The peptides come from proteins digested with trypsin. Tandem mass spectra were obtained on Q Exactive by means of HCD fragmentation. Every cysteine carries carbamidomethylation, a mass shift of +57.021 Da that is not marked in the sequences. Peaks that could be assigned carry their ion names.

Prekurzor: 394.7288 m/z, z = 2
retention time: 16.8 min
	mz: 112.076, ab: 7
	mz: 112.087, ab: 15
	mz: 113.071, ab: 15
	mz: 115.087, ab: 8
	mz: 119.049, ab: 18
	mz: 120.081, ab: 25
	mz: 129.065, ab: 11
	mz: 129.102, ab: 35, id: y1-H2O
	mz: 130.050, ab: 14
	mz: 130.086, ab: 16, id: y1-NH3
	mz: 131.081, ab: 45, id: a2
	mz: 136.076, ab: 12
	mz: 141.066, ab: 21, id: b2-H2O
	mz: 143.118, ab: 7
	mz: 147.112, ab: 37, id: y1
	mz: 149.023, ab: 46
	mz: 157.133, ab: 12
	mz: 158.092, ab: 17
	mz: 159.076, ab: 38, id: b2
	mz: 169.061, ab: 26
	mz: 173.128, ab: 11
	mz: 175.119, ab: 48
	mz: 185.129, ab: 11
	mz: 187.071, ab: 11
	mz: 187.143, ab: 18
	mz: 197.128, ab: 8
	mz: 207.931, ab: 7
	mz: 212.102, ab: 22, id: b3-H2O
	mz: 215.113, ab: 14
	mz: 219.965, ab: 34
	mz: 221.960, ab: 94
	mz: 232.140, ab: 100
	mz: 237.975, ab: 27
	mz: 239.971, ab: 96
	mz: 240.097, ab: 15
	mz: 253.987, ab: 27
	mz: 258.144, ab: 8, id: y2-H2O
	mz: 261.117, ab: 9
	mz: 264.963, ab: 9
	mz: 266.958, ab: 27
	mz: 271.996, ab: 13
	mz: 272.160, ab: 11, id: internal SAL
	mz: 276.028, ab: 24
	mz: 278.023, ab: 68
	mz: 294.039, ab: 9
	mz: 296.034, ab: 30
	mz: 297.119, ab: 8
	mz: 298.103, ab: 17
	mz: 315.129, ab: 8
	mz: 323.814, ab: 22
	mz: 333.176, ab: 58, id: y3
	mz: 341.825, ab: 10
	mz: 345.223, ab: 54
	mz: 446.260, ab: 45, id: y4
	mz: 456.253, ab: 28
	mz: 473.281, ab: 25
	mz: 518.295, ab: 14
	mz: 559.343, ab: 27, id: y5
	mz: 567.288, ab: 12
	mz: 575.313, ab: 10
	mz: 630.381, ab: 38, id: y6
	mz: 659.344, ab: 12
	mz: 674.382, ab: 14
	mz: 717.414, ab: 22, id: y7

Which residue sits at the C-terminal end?
K, that is, lysine.

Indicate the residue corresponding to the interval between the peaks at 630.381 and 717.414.
A difference of 87.033 is observed; it matches serine (S), residue mass 87.032.

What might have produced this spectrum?
1. ASALLGEK [99%]

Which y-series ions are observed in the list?
y1, y3, y4, y5, y6 and y7.

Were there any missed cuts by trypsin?
Zero missed sites.